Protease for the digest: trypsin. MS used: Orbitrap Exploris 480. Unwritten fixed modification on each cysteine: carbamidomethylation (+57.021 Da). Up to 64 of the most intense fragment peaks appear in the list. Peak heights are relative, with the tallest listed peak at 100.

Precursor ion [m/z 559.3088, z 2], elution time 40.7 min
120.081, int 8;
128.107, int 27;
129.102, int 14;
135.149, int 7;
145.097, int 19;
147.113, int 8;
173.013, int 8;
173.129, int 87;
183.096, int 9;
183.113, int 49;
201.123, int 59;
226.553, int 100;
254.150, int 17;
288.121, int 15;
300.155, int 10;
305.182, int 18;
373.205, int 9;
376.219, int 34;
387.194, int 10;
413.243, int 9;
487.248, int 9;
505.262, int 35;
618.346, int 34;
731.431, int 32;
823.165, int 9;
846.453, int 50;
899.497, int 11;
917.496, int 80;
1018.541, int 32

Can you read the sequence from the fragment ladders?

Neutral precursor mass: 1116.603 Da, from m/z 559.3088 at charge 2+.

Series: y; read from: C-terminus; start: water plus a proton (19.018):
y1 147.113: +128.095 = K
y3 305.182: +158.069 = possibly A + S, or G + T
y4 376.219: +71.037 = A
y5 505.262: +129.043 = E
y6 618.346: +113.084 = L/I
y7 731.431: +113.085 = L/I
y8 846.453: +115.022 = D
y9 917.496: +71.043 = A
y10 1018.541: +101.045 = T
Beyond the last y ion, up to the whole peptide (MH+): 99.07 = V

These singly charged ions give only part of the sequence: VTADLLEA<gap 158.069>K. Mass does not tell L from I, so L stands for either.

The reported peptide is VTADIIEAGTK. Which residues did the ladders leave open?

158.069 = GT (calculated 158.069)
Total: 1116.603 Da calculated, 1116.603 Da from the precursor.

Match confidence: confident, 99%
What each peak is: y1-H2O 129.102 | y1 147.113 | a2 173.129 | b2-H2O 183.113 | b2 201.123 | b3-H2O 254.150 | int. TAD 288.121 | int. ADI 300.155 | y3 305.182 | y4 376.219 | int. ADII 413.243 | y5-H2O 487.248 | y5 505.262 | y6 618.346 | y7 731.431 | y8 846.453 | y9 917.496 | y10 1018.541